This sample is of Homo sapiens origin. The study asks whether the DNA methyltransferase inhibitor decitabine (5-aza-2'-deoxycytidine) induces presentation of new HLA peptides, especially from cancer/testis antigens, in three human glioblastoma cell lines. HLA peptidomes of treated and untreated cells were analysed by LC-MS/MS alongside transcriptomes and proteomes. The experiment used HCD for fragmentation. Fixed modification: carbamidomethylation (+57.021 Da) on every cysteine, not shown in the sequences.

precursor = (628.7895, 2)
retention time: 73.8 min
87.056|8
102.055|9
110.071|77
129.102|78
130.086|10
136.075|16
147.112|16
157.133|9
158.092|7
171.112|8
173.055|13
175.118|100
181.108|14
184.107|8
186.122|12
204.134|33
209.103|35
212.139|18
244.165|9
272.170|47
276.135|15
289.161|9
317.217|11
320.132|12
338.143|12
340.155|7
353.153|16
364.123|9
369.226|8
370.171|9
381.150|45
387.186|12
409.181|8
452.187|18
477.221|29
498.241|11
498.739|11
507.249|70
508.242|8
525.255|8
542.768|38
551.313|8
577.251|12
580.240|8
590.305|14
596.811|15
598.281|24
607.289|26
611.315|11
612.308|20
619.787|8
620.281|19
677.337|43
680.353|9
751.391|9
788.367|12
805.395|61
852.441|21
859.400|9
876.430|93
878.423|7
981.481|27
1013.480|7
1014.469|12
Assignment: [Carbamyl]-EAHAQSIGMNR 99%
Chemical formula: C49H81N19O18S; Bond coverage: 9 of 10; Protein match: DNA replication licensing factor MCM3 (MCM3, P25205); Order taken from the database: G8-M9
Explained peaks: imm. N 87.056; imm. E 102.055; imm. H 110.071; y1-NH3+ 158.092; internal-IG 171.112; b1+ 173.055; y1+ 175.118; internal-AH-CO 181.108; internal-AH 209.103; y2+ 289.161; a3+ 353.153; b3+ 381.150; b4+ 452.187; y4+ 477.221; y9-H2O++ 498.241; y9-NH3++ 498.739; y9++ 507.249; y10++ 542.768; b5+ 580.240; y5+ 590.305; prec-H2O++ 619.787; prec-NH3++ 620.281; y6+ 677.337; y7-NH3+ 788.367; y7+ 805.395; y8-NH3+ 859.400; y8+ 876.430; y9+ 1013.480